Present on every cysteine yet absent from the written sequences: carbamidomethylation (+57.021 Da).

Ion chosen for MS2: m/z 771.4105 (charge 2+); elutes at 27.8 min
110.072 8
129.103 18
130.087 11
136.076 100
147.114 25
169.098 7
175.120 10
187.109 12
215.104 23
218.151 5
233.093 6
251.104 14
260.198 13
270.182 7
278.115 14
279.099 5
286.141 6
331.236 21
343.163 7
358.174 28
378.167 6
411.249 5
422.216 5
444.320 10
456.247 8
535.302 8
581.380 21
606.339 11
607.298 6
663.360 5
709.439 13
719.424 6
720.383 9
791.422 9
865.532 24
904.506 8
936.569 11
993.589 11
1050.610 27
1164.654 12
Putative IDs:
* VDYNGGAGVQHIALK - almost certain, 99%
Mass error: +4.3 ppm
Intensity explained: 73%
Cleavages seen: 12 of 14
Protein match: 4-hydroxyphenylpyruvate dioxygenase (HPD, P32754)
Taxon: Homo sapiens
Stretches of unproven order: V1-D2, G8-V9
Labelled peaks: imm H at 110.072; y1-H2O at 129.103; y1-NH3 at 130.087; imm Y at 136.076; y1 at 147.114; a2 at 187.109; b2 at 215.104; internal DY-CO at 251.104; y2 at 260.198; internal YN at 278.115; internal DY at 279.099; y3 at 331.236; b3 at 378.167; internal GVQH at 422.216; y4 at 444.320; y5 at 581.380; y6 at 709.439; y8 at 865.532; y9 at 936.569; y10 at 993.589; y11 at 1050.610; y12 at 1164.654

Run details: Sampled organism(s): Homo sapiens. Conditions of this sample: clinical group: histologically normal; time: adult; material: liver; extract: basic reversed-phase peptide fractionation; method: basic reversed-phase fractionation, LTQ Orbitrap Velos; fraction: 06. Spectra were acquired by HCD fragmentation.